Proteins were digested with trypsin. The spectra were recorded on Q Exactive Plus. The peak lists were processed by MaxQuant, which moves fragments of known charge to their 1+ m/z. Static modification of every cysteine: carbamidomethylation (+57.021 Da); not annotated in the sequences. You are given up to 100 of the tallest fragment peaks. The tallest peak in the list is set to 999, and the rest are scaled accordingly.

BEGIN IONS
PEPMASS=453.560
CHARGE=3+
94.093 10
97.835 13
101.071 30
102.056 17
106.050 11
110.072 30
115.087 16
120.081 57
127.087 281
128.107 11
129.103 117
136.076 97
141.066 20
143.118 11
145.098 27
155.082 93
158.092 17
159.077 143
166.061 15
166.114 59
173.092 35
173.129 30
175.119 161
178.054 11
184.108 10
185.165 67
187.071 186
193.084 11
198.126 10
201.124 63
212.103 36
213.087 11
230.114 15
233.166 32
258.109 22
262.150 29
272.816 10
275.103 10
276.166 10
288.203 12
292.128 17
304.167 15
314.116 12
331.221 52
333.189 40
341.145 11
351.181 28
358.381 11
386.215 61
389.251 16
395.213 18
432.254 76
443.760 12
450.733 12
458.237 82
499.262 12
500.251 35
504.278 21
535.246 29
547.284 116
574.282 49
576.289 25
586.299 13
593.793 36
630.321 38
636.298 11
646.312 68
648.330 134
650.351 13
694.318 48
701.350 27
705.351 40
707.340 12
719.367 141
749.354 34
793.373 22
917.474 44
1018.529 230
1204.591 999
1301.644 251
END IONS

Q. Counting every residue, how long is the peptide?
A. Its length is 12 residues.

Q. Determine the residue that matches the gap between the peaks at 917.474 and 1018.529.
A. Observed difference: 101.055. Matching residue: threonine (T). Residue mass: 101.048.

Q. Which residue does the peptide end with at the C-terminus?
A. Residue: arginine (R).

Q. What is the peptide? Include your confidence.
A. GPGETQLETDRR
Confidence in the match: 0.99

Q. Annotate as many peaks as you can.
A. 175.119 -> y(1) | 331.221 -> y(2) | 166.114 -> y(2)^2+ | 395.213 -> y(6)^2+ | 917.474 -> y(7) | 1018.529 -> y(8) | 1204.591 -> y(10) | 1301.644 -> y(11) | 155.082 -> b(2) | 212.103 -> b(3) | 341.145 -> b(4) | 158.092 -> y(1)-NH3 | 450.733 -> y(7)-NH3^2+ | 593.793 -> y(10)-H2O^2+ | 127.087 -> a(2) | 184.108 -> a(3) | 159.077 -> internal GE-CO | 187.071 -> internal GE | 230.114 -> internal TQ | 101.071 -> Q immonium | 102.056 -> E immonium

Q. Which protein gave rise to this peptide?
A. GTPase HflX (hflX, A0A071L132), residues 155 to 166; the same sequence is also encoded elsewhere (other genes: 1).